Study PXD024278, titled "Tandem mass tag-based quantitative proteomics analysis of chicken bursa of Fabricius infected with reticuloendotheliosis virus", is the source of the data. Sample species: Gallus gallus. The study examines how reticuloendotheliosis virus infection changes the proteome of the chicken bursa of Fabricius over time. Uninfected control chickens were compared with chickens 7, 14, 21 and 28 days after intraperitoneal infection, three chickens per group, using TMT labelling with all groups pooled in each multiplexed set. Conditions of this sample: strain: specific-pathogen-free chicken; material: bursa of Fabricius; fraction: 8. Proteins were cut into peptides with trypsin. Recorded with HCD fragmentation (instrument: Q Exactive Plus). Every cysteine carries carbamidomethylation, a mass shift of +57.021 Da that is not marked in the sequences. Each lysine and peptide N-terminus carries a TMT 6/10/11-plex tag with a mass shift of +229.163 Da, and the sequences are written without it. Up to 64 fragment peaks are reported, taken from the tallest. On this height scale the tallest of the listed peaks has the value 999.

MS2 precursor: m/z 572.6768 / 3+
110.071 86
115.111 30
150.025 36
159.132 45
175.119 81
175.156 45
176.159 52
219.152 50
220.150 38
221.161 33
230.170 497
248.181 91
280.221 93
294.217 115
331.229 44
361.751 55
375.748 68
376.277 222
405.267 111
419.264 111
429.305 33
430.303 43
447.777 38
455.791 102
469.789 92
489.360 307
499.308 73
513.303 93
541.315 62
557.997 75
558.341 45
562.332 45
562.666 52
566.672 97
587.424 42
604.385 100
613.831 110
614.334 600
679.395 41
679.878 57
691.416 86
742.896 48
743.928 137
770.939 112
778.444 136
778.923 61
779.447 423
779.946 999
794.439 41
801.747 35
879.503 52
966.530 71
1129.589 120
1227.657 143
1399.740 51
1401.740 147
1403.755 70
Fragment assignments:
230.170: intact tag
294.217: b1^2+
375.748: b2^2+
376.277: y1
419.264: b3^2+
469.789: b4^2+
489.360: y2
513.303: b5^2+
566.672: precursor-H2O^3+
587.424: b1
604.385: y3
614.334: b7^2+
691.416: y4
778.444: y5
879.503: y6
966.530: y7
1129.589: y8
1227.657: b7
Best match: KYSTSSDIK
P(correct): 99%
Elemental formula: C68[13C]12H133N14[15N]3O23
Monoisotopic mass: 1715.0074 Da
Error: +0.7 ppm
Bonds covered: 8 of 8
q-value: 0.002
Measured neutral mass: 1715.009 Da
Order taken from the database: none